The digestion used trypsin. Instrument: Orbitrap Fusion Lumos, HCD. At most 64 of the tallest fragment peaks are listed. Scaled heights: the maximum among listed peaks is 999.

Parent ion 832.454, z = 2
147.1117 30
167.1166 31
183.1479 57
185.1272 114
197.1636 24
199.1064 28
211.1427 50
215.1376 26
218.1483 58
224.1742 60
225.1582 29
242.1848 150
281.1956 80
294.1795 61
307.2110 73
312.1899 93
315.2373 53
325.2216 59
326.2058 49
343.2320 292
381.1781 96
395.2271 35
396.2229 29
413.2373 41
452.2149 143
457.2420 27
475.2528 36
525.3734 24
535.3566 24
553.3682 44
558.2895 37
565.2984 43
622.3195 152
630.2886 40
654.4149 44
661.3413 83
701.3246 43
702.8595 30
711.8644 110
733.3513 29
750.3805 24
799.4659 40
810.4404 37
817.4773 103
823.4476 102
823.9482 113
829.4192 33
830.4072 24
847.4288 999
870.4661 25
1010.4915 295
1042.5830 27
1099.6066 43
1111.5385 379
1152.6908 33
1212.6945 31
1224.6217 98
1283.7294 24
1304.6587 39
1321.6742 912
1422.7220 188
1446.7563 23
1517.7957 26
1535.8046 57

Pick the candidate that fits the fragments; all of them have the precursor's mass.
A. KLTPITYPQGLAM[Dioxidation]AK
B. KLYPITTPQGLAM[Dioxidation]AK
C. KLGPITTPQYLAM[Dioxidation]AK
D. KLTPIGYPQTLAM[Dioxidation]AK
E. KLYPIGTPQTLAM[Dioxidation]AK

The answer is A.

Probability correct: 0.90
Fragment assignments: {"y1": 147.11, "y2": 218.15, "y3": 381.18, "y4": 452.21, "y5": 565.30, "y6": 622.32, "y7": 750.38, "y8": 847.43, "y9": 1010.49, "y10": 1111.54, "y11": 1224.62, "y12": 1321.67, "y12++": 661.34, "y13": 1422.72, "y13++": 711.86, "y14": 1535.80, "b2": 242.18, "b3": 343.23, "b5": 553.37, "b6": 654.41, "b7": 817.48, "b9": 1042.58, "b10": 1099.61, "b11": 1212.69, "b12": 1283.73, "b13": 1446.76, "b14": 1517.80, "y7-NH3": 733.35, "y8-NH3": 830.41, "y12-NH3": 1304.66, "y13-H2O++": 702.86, "b2-H2O": 224.17, "b2-NH3": 225.16, "b3-H2O": 325.22, "b3-NH3": 326.21, "b5-H2O": 535.36, "b7-H2O": 799.47, "a3": 315.24, "a5": 525.37, "precursor-H2O++": 823.45, "PI-CO internal": 183.15, "LA internal": 185.13, "TP internal": 199.11, "PI internal": 211.14, "LT internal": 215.14, "LTP-H2O internal": 294.18, "LTP internal": 312.19, "PQGL internal": 396.22, "TPIT internal": 413.24, "PITY internal": 475.25, "PQGLAM[Dioxidation] internal": 630.29, "precursor-H2O++ isotope": 823.95}